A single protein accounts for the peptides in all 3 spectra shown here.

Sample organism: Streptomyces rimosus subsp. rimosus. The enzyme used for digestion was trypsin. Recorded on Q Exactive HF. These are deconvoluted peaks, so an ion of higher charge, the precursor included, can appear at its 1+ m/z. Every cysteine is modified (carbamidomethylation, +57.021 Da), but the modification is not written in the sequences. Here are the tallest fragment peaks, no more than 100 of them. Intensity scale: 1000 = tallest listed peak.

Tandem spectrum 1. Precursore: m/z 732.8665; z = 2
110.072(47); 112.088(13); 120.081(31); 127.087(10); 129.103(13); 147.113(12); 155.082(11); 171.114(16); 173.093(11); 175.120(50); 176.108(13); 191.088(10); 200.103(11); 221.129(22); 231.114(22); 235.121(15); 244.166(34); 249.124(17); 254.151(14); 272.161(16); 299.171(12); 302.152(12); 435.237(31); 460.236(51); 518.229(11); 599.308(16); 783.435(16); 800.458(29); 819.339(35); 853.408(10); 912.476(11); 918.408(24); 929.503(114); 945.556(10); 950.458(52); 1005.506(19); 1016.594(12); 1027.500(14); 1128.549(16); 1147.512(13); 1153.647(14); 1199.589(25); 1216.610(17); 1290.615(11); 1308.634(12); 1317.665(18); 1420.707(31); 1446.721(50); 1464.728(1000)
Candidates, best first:
1) FTATDEALRPMGR 99%
Labelled peaks: {"175.12": "y1 +R", "460.24": "y4 +PMG", "800.46": "y7 +ALR", "929.50": "y8 +E", "1216.61": "y11 +ATD", "1317.67": "y12 +T", "249.12": "b2 +FT", "1005.51": "b9", "1290.62": "b12 +PMG", "599.31": "y5-NH3", "783.44": "y7-NH3", "912.48": "y8-NH3", "1027.50": "y9-NH3", "1128.55": "y10-NH3", "1199.59": "y11-NH3", "231.11": "b2-H2O", "302.15": "b3-H2O", "518.23": "b5-H2O", "221.13": "a2", "1464.73": "precursor", "112.09": "imm R-NH3", "120.08": "imm F"}

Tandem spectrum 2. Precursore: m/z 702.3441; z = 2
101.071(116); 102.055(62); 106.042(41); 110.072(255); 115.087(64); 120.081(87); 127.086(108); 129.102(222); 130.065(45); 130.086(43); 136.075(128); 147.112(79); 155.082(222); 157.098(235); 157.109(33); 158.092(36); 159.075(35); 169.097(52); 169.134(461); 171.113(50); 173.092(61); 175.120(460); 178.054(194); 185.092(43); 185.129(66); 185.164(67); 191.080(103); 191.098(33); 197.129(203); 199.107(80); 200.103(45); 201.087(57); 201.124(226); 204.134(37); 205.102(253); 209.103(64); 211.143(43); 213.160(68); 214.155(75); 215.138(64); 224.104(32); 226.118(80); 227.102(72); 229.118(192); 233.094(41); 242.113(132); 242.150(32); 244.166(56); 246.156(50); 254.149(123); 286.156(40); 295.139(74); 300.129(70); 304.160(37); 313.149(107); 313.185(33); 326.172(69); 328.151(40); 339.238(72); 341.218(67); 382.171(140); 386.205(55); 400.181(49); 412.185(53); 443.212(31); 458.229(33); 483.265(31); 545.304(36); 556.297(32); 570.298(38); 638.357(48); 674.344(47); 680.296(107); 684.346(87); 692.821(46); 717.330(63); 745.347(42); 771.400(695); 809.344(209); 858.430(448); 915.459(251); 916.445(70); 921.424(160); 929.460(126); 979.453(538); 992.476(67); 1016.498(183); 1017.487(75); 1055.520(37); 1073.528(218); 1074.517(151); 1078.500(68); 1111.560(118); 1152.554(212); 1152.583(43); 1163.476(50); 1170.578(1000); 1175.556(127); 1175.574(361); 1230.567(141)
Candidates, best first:
1) VEPVGLETEM(ox)QR 99%
Labelled peaks: {"175.12": "y1 +R", "680.30": "y5", "809.34": "y6 +E", "979.45": "y8 +GL", "1175.57": "y10 +PV", "229.12": "b2 +VE", "326.17": "b3 +P", "157.11": "y1-H2O", "158.09": "y1-NH3", "286.16": "y2-NH3", "745.35": "y6-CH4SO", "858.43": "y7-CH4SO", "915.46": "y8-CH4SO", "201.12": "a2", "101.07": "imm Q", "102.06": "imm E"}

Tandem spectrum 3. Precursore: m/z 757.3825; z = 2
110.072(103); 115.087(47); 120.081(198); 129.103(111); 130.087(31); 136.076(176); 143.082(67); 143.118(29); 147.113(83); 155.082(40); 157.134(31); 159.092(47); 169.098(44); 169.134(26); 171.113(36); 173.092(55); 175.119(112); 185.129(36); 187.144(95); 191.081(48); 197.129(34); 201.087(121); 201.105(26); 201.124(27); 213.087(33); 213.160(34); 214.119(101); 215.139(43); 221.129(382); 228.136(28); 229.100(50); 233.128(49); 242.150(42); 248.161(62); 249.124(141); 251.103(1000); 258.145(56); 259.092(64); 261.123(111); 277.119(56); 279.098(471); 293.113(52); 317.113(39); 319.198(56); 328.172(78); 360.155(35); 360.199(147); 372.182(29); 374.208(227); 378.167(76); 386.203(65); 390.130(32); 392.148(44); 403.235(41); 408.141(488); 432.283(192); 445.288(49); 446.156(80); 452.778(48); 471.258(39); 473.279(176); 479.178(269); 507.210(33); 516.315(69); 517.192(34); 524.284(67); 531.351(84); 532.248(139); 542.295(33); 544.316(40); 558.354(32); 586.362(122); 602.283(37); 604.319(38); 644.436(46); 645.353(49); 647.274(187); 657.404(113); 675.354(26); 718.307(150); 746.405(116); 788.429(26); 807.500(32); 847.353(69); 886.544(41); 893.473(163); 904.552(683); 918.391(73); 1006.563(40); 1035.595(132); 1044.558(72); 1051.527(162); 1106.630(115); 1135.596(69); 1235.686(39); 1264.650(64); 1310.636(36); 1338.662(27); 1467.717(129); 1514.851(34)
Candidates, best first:
1) DYEAMPYLVLATK 99%
Labelled peaks: {"147.11": "y1 +K", "248.16": "y2 +T", "319.20": "y3 +A", "432.28": "y4 +L", "531.35": "y5 +V", "644.44": "y6 +L", "807.50": "y7 +Y", "904.55": "y8 +P", "452.78": "y8++", "1035.60": "y9 +M", "1106.63": "y10 +A", "279.10": "b2 +DY", "408.14": "b3 +E", "479.18": "b4 +A", "129.10": "y1-H2O", "130.09": "y1-NH3", "886.54": "y8-H2O", "390.13": "b3-H2O", "251.10": "a2", "155.08": "internal-AT-H2O", "157.13": "internal-LA-CO", "173.09": "internal-AT", "185.13": "internal-LA", "201.09": "internal-EA", "201.11": "internal-MP-CO", "213.16": "internal-LV", "229.10": "internal-MP", "233.13": "internal-PY-CO", "261.12": "internal-PY", "293.11": "internal-YE", "374.21": "internal-PYL", "473.28": "internal-PYLV", "586.36": "internal-PYLVL", "136.08": "imm Y"}

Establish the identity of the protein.
DNA gyrase subunit A (gyrA2, A0ABY3Z2N0).

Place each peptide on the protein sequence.
VEPVGLETEMQR (29-40), DYEAMPYLVLATK (629-641), FTATDEALRPMGR (701-713).

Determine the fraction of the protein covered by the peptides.
38 of 874 residues (4%).